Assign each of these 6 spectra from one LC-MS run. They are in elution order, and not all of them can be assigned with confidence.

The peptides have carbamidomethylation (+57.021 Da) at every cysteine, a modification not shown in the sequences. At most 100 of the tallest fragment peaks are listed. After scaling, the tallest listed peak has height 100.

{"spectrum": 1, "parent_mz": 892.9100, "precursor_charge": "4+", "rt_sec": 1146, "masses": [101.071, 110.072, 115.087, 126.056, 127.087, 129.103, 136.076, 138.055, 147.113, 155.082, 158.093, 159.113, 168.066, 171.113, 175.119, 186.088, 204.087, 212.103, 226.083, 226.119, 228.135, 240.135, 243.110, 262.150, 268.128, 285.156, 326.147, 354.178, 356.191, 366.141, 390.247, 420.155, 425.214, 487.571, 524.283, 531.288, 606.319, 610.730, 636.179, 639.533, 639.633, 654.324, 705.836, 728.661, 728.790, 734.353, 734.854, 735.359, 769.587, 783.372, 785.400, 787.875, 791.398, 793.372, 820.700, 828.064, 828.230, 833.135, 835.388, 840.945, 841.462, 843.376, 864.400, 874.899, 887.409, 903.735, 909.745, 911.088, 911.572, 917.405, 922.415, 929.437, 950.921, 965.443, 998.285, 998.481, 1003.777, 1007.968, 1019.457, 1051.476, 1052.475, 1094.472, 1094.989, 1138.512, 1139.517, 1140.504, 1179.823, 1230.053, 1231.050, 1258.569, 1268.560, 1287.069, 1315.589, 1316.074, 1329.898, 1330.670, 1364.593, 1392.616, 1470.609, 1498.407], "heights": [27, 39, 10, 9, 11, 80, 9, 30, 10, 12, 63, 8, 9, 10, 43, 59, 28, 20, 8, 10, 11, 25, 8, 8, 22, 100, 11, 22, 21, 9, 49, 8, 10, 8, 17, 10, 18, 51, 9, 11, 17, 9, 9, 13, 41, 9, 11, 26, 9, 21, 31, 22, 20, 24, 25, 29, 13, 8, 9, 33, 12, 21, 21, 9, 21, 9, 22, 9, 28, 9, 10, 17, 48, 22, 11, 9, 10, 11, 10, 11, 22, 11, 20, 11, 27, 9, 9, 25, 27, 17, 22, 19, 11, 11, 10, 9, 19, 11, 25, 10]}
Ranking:
* NAVASVQN[+0.9840]GPGGGPSSSSIGSASKSDESSTEETDKSR (prob. 80%)
* NAVASVQ[+0.9840]NGPGGGPSSSSIGSASKSDESSTEETDKSR (prob. 10%)
* NAVASVQNGPGGGPSSSSIGSASKSDESSTEETDKSR at M+1 (prob. 10%)
Annotation for the first candidate:
ion	m/z
Q immonium	101.071
internal GP-CO	127.087
internal GP	155.082
a2	158.093
internal AV	171.113
y1	175.119
b2	186.088
internal GPG	212.103
internal VQ	228.135
y2	262.150
b3-NH3	268.128
b3	285.156
b4	356.191
y3	390.247
b5-H2O	425.214
b6-H2O	524.283
y5	606.319
y6	735.359
y15^2	843.376
y7	864.400
y28^3	909.745
y17^2	922.415
y18^2	950.921
y8	965.443
y9	1052.475
y10	1139.517
y24^2	1230.053
y25^2	1258.569
y11	1268.560
y26^2	1287.069
y27^2	1315.589
b16-NH3	1364.593
y29^2	1392.616
y13	1470.609

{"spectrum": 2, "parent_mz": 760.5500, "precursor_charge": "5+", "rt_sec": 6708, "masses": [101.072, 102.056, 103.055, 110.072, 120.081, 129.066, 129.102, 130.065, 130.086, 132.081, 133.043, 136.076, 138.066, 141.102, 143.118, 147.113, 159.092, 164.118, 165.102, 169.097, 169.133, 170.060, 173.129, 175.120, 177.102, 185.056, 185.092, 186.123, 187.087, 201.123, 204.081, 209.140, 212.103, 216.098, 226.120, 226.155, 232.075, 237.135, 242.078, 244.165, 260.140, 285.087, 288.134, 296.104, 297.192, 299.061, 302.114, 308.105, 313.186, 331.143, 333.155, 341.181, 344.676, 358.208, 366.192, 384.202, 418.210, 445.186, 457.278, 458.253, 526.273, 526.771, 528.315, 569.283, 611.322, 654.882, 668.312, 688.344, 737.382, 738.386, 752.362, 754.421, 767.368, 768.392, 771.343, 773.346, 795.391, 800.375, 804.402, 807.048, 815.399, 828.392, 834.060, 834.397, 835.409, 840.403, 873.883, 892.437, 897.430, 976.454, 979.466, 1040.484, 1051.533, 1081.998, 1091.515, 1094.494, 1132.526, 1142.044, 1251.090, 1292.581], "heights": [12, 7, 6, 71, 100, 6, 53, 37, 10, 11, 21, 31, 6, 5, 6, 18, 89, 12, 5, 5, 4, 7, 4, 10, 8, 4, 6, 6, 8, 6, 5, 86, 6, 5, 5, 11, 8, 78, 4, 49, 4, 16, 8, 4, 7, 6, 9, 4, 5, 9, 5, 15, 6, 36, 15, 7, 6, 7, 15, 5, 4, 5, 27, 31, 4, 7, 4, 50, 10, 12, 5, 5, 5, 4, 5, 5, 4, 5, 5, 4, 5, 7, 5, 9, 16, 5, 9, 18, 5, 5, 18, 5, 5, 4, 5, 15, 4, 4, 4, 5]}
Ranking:
* HVFGQPAKADQCYEDVRVSQ[+0.9840]TTWDSGFCAVNPK (prob. 75%)
* HVFGQPAKADQCYEDVRVSQTTWDSGFCAVNPK at M+1 (prob. 15%)
* HVFGQPAKADQ[+0.9840]CYEDVRVSQTTWDSGFCAVNPK (prob. 5%)
Annotation for the first candidate:
ion	m/z
Q immonium	101.072
E immonium	102.056
H immonium	110.072
F immonium	120.081
y1-H2O	129.102
y1-NH3	130.086
C(cam) immonium	133.043
Y immonium	136.076
internal PA-CO	141.102
y1	147.113
W immonium	159.092
internal PA	169.097
internal CA-CO	204.081
a2	209.140
internal NP	212.103
internal QP	226.120
y2-H2O	226.155
internal CA	232.075
b2	237.135
y2	244.165
internal TW-CO	260.140
internal TW	288.134
internal PAK	297.192
internal WD	302.114
internal FC	308.105
internal CAV	331.143
internal FGQ	333.155
y3-NH3	341.181
y6^2	344.676
y3	358.208
b3-H2O	366.192
b3	384.202
y7^2	418.210
internal CAVN	445.186
y4	457.278
b10^2	526.273
b10^2 M+1	526.771
y5	528.315
b5	569.283
y6	688.344
y7	835.409
b15^2	873.883
y8	892.437
y9	979.466
b10	1051.533
y10	1094.494
b22-H2O^2	1251.090

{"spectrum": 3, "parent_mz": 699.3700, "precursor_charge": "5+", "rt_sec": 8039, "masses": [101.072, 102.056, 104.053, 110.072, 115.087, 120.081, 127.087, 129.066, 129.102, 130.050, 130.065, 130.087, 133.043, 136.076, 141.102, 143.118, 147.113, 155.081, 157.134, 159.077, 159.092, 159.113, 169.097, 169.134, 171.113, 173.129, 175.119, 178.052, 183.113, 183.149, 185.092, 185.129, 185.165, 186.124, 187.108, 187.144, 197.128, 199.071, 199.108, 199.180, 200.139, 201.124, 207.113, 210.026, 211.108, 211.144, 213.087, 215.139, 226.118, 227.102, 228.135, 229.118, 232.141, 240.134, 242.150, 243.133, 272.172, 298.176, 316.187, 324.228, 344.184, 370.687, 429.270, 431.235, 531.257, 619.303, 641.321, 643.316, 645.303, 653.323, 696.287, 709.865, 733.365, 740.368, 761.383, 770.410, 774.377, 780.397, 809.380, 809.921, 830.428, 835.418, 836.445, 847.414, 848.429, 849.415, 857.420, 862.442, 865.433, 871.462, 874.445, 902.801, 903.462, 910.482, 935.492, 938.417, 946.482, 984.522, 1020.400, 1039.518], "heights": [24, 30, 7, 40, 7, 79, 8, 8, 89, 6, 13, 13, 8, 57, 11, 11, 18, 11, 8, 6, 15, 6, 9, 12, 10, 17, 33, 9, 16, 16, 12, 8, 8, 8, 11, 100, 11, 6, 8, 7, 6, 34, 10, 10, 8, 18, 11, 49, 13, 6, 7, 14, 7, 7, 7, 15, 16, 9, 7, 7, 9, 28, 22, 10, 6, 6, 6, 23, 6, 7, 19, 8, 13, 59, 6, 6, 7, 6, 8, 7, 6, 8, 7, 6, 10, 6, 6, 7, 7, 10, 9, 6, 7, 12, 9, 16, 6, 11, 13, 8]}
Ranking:
* TITLEVEPSDTIENVKAKIQDKEGIPPDQQR at M+1 (prob. 80%)
* TITLEVEPSDTIENVKAKIQ[+0.9840]DKEGIPPDQQR (prob. 5%)
* another sequence or form (prob. 15%)
Deamidation and a 13C precursor both add about 1 Da.
Annotation for the first candidate:
ion	m/z
Q immonium	101.072
E immonium	102.056
y1	175.119
a2	187.144
b2-H2O	197.128
b2	215.139
b3-H2O	298.176
b3	316.187
internal TLE	344.184
y6^2	370.687
b4	429.270
y3	431.235
y5	643.316
y6	740.368
y24^3	902.801
y8	910.482
y9	1039.518

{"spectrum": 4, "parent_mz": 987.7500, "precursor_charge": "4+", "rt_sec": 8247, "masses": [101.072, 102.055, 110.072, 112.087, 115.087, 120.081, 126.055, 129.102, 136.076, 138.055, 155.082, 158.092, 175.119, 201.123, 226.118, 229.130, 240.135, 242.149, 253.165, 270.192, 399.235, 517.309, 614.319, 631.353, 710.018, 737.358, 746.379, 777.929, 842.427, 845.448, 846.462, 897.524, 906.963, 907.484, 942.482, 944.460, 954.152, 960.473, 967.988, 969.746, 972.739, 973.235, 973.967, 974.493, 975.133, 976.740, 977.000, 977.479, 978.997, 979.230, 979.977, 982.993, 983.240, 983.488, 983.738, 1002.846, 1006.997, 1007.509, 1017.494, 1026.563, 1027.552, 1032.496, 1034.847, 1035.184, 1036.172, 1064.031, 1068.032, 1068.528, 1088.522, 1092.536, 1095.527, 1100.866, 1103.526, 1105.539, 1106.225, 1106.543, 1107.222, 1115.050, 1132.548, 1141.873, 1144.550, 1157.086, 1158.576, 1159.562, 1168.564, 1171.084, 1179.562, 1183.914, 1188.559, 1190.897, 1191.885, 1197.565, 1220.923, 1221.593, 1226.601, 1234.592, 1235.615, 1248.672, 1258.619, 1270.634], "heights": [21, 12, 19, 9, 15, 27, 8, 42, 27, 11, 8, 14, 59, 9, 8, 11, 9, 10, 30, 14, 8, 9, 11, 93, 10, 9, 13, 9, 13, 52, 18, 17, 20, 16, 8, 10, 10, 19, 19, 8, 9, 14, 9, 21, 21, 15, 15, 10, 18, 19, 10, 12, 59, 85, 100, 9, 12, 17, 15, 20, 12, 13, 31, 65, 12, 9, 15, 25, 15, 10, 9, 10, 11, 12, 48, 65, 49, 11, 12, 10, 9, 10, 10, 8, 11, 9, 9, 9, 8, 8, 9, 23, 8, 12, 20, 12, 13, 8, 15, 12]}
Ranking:
* LREKLQEEMLQREEAENTLQSFRQDVDNASLAR at M+1 (prob. 90%)
Annotation:
ion	m/z
Q immonium	101.072
E immonium	102.055
R-NH3 immonium	112.087
F immonium	120.081
y1-NH3	158.092
y1	175.119
internal SL	201.123
y2-NH3	229.130
internal LQ	242.149
b2-NH3	253.165
b2	270.192
b3	399.235
y5	517.309
y6-NH3	614.319
y6	631.353
y7	746.379
b12^2	777.929
y8	845.448
b7	897.524
b14^2	906.963
b15^2	942.482
y9	960.473
y17^2	967.988
y25^3	974.493
precursor-H2O^4	982.993
precursor-NH3^4	983.240
precursor-NH3^4 M+1	983.488
precursor-NH3^4 M+2	983.738
b16^2	1006.997
y26^3	1017.494
b8	1026.563
y18^2	1032.496
b25^3	1034.847
b25^3 M+1	1035.184
b17^2	1064.031
y19^2	1068.032
y19^2 M+1	1068.528
y10	1088.522
b18-H2O^2	1105.539
b27^3	1106.225
y20^2	1132.548
b19^2	1171.084
y21-NH3^2	1188.559
y31^3	1226.601
b31^3	1234.592

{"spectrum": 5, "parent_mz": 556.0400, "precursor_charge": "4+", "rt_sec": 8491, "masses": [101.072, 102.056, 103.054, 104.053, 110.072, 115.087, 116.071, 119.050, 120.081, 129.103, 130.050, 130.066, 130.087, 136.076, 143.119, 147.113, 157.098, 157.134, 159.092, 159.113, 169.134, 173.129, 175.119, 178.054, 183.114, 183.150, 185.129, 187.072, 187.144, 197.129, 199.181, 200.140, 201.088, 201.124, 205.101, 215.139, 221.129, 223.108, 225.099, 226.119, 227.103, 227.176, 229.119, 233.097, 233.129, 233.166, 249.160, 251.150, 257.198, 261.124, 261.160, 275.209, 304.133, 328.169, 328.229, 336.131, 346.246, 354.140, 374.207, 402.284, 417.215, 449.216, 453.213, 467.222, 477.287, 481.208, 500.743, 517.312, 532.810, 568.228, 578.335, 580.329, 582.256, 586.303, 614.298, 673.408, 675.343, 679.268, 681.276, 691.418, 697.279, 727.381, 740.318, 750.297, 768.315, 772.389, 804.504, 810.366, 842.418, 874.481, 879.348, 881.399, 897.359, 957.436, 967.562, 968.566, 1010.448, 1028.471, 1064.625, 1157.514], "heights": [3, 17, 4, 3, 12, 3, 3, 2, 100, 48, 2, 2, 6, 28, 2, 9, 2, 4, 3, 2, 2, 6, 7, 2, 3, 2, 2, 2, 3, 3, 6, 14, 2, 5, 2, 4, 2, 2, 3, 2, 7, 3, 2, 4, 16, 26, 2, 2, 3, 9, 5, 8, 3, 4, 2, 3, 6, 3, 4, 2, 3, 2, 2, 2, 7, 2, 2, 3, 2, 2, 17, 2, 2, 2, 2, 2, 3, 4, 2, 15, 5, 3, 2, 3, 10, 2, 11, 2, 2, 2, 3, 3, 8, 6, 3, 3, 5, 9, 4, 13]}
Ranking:
* FLESHLDDAEPYLLTMAKK (prob. 90%)
Annotation:
ion	m/z
E immonium	102.056
M immonium	104.053
H immonium	110.072
F immonium	120.081
y1-H2O	129.103
y1-NH3	130.087
Y immonium	136.076
y1	147.113
internal DA	187.072
internal LT-CO	187.144
internal LT-H2O	197.129
internal LL-CO	199.181
internal AK	200.140
internal AE	201.088
internal LD-CO	201.124
internal TM-CO	205.101
internal LT	215.139
internal SH	225.099
internal EP	227.103
internal LL	227.176
internal LD	229.119
internal TM	233.097
internal PY-CO	233.129
a2	233.166
internal HL	251.150
y2-H2O	257.198
internal PY	261.124
b2	261.160
y2	275.209
internal TMA	304.133
internal ESH-H2O	336.131
y3	346.246
internal ESH	354.140
internal PYL	374.207
internal LTMA	417.215
internal SHLD	453.213
y4	477.287
internal HLDD	481.208
y9^2	532.810
y5	578.335
a5	586.303
b5	614.298
y6-H2O	673.408
y6	691.418
b6	727.381
y7	804.504
b8	957.436
y8	967.562
y8 M+1	968.566
b9	1028.471
y9	1064.625
b10	1157.514

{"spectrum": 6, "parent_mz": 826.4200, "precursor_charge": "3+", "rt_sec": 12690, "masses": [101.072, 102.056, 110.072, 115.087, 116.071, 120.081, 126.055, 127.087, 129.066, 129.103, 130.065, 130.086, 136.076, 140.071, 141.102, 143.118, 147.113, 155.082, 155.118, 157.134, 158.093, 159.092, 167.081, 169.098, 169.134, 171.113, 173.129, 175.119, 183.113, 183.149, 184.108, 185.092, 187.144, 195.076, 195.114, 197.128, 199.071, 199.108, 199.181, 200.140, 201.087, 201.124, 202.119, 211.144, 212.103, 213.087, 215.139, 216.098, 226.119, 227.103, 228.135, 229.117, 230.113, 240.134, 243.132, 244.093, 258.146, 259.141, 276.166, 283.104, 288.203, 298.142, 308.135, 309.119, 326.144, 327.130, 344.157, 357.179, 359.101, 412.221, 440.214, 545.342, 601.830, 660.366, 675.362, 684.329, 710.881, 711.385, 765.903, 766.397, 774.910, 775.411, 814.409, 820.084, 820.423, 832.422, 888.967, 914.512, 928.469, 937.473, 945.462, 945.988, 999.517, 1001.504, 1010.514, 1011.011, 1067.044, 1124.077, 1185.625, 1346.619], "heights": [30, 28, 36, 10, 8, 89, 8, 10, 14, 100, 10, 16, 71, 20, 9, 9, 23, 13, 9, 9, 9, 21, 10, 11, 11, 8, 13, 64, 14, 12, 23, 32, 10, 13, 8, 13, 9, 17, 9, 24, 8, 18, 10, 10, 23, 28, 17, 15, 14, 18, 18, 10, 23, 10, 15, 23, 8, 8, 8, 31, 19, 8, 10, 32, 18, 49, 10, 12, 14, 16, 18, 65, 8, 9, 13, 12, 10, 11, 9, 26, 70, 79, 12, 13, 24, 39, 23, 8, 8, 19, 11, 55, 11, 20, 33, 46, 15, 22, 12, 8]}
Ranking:
* QTNLENLDQAFSVAERDLGVTR at M+1 (prob. 90%)
Annotation:
ion	m/z
a1	101.072
E immonium	102.056
F immonium	120.081
internal VA-CO	143.118
y1-NH3	158.093
internal VA	171.113
internal VT-CO	173.129
y1	175.119
internal VT-H2O	183.113
internal NL-CO	200.140
internal AE	201.087
internal VT	201.124
a2	202.119
b2-H2O	212.103
b2-NH3	213.087
internal LE-CO	215.139
internal TN	216.098
internal NL	228.135
internal LD	229.117
b2	230.113
internal SVA-H2O	240.134
internal LE	243.132
internal EN	244.093
internal SVA	258.146
y2-NH3	259.141
y2	276.166
b3-H2O	326.144
b3-NH3	327.130
b3	344.157
internal NLE	357.179
b4-NH3	440.214
y5	545.342
y11^2	601.830
y6	660.366
y12^2	675.362
y13^2	710.881
y13^2 M+1	711.385
y14-H2O^2	765.903
y14-NH3^2	766.397
y14^2	774.910
y14^2 M+1	775.411
precursor-H2O^3	820.084
precursor-H2O^3 M+1	820.423
y15^2	832.422
y16^2	888.967
y17-NH3^2	937.473
y17^2	945.988
y9-NH3	999.517
y18-H2O^2	1001.504
y18^2	1010.514
y18^2 M+1	1011.011
y19^2	1067.044
y20^2	1124.077
y11-NH3	1185.625

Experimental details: Sample source (organism): Homo sapiens. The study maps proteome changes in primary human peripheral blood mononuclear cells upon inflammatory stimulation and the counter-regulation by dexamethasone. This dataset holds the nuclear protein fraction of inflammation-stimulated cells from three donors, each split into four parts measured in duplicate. The sample: material: peripheral blood mononuclear cells; treatment: inflammatory stimulation; extract: nuclear proteins; method: Q Exactive LC-MS/MS. Proteins were proteolysed with trypsin. Fragmentation: HCD.